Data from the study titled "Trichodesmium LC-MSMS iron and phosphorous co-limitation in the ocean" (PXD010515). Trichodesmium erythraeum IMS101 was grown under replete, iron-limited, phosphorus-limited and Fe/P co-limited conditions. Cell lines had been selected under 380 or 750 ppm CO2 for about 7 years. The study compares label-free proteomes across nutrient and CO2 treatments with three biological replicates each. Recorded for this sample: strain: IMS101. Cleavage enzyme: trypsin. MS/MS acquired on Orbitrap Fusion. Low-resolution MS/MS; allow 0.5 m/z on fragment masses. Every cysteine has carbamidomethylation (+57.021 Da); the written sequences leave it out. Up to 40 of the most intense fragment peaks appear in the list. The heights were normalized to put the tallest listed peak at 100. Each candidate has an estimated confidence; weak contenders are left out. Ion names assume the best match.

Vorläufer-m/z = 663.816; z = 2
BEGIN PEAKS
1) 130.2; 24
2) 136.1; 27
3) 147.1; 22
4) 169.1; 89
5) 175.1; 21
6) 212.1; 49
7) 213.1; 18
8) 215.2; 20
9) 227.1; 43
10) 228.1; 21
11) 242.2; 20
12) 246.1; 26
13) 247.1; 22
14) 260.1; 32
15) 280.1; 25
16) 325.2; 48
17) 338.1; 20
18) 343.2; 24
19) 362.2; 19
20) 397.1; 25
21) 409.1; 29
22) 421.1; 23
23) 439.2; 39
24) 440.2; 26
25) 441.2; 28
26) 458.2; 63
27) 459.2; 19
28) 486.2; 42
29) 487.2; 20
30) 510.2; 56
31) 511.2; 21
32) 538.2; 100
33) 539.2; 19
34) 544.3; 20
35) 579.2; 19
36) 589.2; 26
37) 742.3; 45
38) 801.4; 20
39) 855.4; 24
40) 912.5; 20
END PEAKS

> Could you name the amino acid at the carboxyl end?
Aspartate (D)

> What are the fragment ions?
| m/z | ion |
|---|---|
| 213.1 | b2 |
| 247.1 | y2 |
| 343.2 | y3-H2O |
| 421.1 | b4-H2O |
| 439.2 | b4 |
| 441.2 | y4-NH3 |
| 458.2 | y4 |
| 459.2 | y4 M+1 |
| 510.2 | a5 |
| 538.2 | b5 |
| 539.2 | b5 M+1 |
| 589.2 | y5 |

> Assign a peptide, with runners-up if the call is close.
1. (pyro)-QTEPVLSMPNLD 99%

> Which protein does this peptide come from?
Photosystem II CP43 reaction center protein (psbC, Q118V6), residues 448 to 459.